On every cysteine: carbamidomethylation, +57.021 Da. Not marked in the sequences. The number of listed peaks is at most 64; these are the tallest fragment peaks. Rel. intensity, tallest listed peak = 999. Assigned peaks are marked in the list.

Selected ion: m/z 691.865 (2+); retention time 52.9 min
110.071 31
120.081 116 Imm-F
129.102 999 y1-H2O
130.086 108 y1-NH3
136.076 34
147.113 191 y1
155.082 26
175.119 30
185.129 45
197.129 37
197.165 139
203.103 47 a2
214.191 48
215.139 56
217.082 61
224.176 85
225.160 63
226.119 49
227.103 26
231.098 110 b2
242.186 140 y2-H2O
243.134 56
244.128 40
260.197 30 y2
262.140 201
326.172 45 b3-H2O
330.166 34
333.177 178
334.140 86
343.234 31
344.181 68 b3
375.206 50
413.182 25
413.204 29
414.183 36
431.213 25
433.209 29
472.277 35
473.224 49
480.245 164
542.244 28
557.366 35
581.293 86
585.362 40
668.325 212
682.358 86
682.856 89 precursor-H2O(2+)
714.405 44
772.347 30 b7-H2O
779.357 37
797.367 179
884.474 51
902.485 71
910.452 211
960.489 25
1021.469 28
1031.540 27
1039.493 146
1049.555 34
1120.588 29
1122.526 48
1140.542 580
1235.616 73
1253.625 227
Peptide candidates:
- ETLLEGM(+15.99)VFSLK (prob. 65%)
- another sequence or form (prob. 35%)

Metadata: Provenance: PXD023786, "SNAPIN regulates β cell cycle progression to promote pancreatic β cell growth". Material from Mus musculus was analysed. Conditions of this sample: strain: Min6; material: pancreatic beta cell line cells; treatment: anti-Flag pull-down; extract: Flag immunoprecipitation eluate. The peptides result from digestion with trypsin. Acquisition details: instrument Orbitrap Fusion Lumos, fragmentation HCD.